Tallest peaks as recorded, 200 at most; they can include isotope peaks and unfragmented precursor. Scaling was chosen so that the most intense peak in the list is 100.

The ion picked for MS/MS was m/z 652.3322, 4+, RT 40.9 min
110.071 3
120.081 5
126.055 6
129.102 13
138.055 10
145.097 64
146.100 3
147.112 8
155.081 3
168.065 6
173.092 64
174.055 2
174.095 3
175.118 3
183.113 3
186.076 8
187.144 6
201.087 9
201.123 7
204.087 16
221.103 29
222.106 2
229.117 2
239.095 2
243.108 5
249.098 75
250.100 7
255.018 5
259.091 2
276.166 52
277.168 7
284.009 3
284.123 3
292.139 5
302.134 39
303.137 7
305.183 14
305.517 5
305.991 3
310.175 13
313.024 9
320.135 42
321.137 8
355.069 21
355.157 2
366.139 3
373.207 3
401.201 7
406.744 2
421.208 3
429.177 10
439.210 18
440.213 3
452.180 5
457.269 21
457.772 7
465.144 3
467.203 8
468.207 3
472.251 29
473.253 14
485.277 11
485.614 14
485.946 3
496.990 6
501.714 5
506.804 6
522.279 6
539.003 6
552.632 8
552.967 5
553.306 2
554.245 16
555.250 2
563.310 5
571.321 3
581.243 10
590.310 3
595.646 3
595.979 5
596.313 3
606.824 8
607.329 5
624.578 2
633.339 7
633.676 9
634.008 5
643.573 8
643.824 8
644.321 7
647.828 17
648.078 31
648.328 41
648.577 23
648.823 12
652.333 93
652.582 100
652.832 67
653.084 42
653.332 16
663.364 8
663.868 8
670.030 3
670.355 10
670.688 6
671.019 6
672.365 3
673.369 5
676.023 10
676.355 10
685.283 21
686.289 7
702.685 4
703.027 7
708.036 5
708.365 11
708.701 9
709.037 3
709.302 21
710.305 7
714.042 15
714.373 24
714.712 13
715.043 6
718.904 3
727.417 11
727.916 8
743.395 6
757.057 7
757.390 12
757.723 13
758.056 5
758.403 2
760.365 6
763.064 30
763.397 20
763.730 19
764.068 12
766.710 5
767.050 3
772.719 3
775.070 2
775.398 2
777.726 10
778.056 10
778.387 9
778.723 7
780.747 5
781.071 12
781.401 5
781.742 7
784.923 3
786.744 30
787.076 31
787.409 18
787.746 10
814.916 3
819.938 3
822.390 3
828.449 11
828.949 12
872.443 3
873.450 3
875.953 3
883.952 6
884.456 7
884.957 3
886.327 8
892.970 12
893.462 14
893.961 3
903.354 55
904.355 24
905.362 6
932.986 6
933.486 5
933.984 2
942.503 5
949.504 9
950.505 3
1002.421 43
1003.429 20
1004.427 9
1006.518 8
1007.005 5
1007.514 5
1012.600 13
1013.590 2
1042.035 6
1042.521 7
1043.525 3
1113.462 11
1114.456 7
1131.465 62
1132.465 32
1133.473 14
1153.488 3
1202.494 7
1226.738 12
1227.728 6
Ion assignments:
mz,ion
175.118,y1 +R
276.166,y2 +T
457.269,y7 2+
305.183,y7 3+
563.310,y9 2+ +PD
606.824,y10 2+ +S
663.364,y11 2+ +L
727.417,y12 2+ +K
485.277,y12 3+
784.923,y13 2+ +D
828.449,y14 2+ +S
552.632,y14 3+
892.970,y15 2+ +E
595.646,y15 3+
949.504,y16 2+ +L
633.339,y16 3+
676.023,y17 3+ +Q
714.042,y18 3+ +N
763.064,y19 3+ +F
786.744,y20 3+ +A
590.310,y20 4+
624.578,y21 4+ +H
249.098,b2 +[Gln->pyro-Glu]-QH
320.135,b3 +A
467.203,b4 +F
581.243,b5 +N
709.302,b6 +Q
355.157,b6 2+
822.390,b7 +L
1153.488,b10 +ESD
777.726,b20 3+
718.904,y12-NH3 2+
819.938,y14-NH3 2+
883.952,y15-H2O 2+
221.103,a2
292.139,a3
439.210,a4
647.828,precursor-H2O 4+
648.078,precursor-NH3 4+
652.333,precursor 4+
110.071,Imm-H
120.081,Imm-F
222.106,a2 isotope
250.100,b2 isotope
277.168,y2 isotope
305.517,y7 3+ isotope
321.137,b3 isotope
440.213,a4 isotope
457.772,y7 2+ isotope
468.207,b4 isotope
485.614,y12 3+ isotope
485.946,y12 3+ 2nd isotope
552.967,y14 3+ isotope
553.306,y14 3+ 2nd isotope
595.979,y15 3+ isotope
596.313,y15 3+ 2nd isotope
607.329,y10 2+ isotope
633.676,y16 3+ isotope
634.008,y16 3+ 2nd isotope
648.328,precursor-NH3 4+ isotope
648.577,precursor-NH3 4+ 2nd isotope
648.823,precursor-NH3 4+ 3rd isotope
652.582,precursor 4+ isotope
652.832,precursor 4+ 2nd isotope
653.084,precursor 4+ 3rd isotope
663.868,y11 2+ isotope
676.355,y17 3+ isotope
710.305,b6 isotope
714.373,y18 3+ isotope
714.712,y18 3+ 2nd isotope
715.043,y18 3+ 3rd isotope
727.916,y12 2+ isotope
763.397,y19 3+ isotope
763.730,y19 3+ 2nd isotope
764.068,y19 3+ 3rd isotope
778.056,b20 3+ isotope
778.387,b20 3+ 2nd isotope
778.723,b20 3+ 3rd isotope
787.076,y20 3+ isotope
787.409,y20 3+ 2nd isotope
787.746,y20 3+ 3rd isotope
828.949,y14 2+ isotope
884.456,y15-H2O 2+ isotope
884.957,y15-H2O 2+ 2nd isotope
Sequence: [Gln->pyro-Glu]-QHAFNQLESDKLSPDRPIRDTR, 99%
Mods: cyclisation to pyroglutamate on the N-terminus
Formula: C111H176N36O37
Precursor mass error: -0.0 ppm
Intensity explained: 53%
Cleavages seen: 16 of 21
Order not shown by the fragments: P14-D15, R16-D20

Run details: Sample origin: Homo sapiens. The peptides come from proteins digested with trypsin. Precursors were fragmented using HCD.